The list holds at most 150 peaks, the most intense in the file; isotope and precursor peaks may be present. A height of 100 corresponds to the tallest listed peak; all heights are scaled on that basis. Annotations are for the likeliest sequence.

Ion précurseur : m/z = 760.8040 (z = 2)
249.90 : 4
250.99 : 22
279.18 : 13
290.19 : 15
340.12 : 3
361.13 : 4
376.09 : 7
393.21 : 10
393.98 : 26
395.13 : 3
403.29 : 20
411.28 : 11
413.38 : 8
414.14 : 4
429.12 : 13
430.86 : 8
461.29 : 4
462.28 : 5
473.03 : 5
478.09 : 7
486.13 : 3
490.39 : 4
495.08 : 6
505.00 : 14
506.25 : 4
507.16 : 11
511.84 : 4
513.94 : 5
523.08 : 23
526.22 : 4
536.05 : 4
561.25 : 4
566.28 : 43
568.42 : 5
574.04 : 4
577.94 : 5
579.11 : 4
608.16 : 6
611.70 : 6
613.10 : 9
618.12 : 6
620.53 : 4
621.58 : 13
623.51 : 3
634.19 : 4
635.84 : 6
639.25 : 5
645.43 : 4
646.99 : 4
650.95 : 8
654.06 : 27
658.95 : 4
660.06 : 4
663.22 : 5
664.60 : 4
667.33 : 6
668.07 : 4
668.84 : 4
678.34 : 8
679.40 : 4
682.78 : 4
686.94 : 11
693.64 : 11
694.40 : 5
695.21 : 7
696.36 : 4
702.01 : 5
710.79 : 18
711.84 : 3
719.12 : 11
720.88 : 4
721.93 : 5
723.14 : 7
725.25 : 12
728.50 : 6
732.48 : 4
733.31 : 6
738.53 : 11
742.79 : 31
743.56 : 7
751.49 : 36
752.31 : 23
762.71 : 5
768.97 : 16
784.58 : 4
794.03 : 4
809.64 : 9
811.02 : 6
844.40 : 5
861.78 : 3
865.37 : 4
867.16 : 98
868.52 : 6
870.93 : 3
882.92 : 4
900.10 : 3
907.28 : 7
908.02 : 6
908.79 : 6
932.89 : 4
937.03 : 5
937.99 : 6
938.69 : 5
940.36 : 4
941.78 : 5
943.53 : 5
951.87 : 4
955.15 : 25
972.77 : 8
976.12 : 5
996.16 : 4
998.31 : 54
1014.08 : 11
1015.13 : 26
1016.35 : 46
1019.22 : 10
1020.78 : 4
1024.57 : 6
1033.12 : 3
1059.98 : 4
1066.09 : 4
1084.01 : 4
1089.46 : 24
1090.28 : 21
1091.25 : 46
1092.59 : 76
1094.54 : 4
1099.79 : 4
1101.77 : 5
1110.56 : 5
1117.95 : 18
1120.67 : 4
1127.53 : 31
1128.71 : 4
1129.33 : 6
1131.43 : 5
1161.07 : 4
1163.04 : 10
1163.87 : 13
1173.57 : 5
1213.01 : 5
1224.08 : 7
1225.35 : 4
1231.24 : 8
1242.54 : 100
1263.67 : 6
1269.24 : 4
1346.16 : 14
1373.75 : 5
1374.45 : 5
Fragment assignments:
- 290.19: y2
- 403.29: y3
- 566.28: y4
- 695.21: y5
- 867.16: y7
- 998.31: y8
- 1127.53: y9
- 1242.54: y10
- 621.58: y10++
- 279.18: b2
- 393.98: b3
- 523.08: b4
- 654.06: b5
- 768.97: b6
- 955.15: b8
- 1346.16: b11
- 376.09: b3-H2O
- 505.00: b4-H2O
- 250.99: a2
- 495.08: a4
- 751.49: precursor-H2O++
- 395.13: b3 isotope
- 696.36: y5 isotope
- 1128.71: y9 isotope
Best match: FMDEMDGEYLDR [very high, 99%]
Formula: C64H93N15O24S2 | Monoisotopic mass: 1519.5959 Da | Precursor mass error: -1.6 ppm | Precursor neutral mass: 1519.593 Da | Order not shown by the fragments: F1-M2

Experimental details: The proteins had been digested by trypsin. MS instrument: Orbitrap Fusion Lumos | fragmentation: CID. Fragments were measured at unit resolution, so match them within 0.5 m/z.